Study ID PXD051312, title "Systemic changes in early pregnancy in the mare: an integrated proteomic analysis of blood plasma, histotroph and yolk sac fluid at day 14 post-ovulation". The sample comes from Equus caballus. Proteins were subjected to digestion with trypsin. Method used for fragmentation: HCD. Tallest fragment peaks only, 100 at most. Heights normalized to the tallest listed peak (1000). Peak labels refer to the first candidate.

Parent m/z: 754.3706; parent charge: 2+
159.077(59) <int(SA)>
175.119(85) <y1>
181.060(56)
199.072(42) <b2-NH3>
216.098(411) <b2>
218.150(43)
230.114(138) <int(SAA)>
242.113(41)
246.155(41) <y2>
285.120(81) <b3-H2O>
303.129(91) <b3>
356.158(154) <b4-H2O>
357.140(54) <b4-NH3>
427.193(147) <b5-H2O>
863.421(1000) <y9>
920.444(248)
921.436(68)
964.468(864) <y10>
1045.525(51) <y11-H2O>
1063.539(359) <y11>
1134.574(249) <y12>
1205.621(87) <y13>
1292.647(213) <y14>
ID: SQSAAVTPSSTASSAR - firm
PTMs: none | Calculated mass: 1506.7274 Da | Precursor mass error: -0.5 ppm | Share of listed intensity explained: 90% | Bond coverage: 8 of 15 | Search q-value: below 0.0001 | Source protein: ADRM1 26S proteasome ubiquitin receptor (ADRM1, F7DTG1) | Protein positions: 172-187 | Taxon: Equus caballus | Residues whose order the peaks leave open: S1-Q2, P8-S14